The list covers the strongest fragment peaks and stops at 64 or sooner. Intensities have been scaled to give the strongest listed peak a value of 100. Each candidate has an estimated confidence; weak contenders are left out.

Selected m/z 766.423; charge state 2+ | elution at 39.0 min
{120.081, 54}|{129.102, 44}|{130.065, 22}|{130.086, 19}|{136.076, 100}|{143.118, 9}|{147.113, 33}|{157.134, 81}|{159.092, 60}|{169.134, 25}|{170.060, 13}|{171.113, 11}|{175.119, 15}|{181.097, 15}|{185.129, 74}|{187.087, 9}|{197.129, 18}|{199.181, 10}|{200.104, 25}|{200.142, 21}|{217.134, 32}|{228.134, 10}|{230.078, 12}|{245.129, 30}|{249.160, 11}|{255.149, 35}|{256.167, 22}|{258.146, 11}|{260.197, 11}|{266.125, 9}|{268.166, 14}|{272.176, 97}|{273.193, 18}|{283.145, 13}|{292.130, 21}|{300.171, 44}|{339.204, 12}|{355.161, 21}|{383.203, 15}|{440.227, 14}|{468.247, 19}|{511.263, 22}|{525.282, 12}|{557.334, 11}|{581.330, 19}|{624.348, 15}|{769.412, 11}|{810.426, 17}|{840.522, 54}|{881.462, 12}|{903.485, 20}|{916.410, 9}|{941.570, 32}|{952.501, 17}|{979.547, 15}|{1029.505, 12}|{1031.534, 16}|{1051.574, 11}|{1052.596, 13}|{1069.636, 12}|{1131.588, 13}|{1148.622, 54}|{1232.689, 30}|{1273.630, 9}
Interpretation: WLYQTPEQILIK
Match probability: 0.90
Elemental formula: C74H114N16O19
Calculated mass: 1530.8446 Da
Intensity explained: 39%
Bond coverage: 6 of 11
Measured neutral mass: 1530.831 Da
Residues the ladder does not order: W1-L2, P6-L10
Identified fragments: 136.076 = immonium Y | 272.176 = a2 | 159.092 = immonium W | 840.522 = y7 | 300.171 = b2 | 129.102 = y1-H2O | 147.113 = y1 | 941.570 = y8 | 1232.689 = y10 | 355.161 = int. PEQ | 130.086 = y1-NH3 | 581.330 = int. PEQIL | 468.247 = int. PEQI | 1052.596 = y9-NH3 | 1069.636 = y9 | 260.197 = y2

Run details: The protein sample was treated with trypsin for digestion. Tandem mass spectra were obtained on Q Exactive HF by means of HCD fragmentation.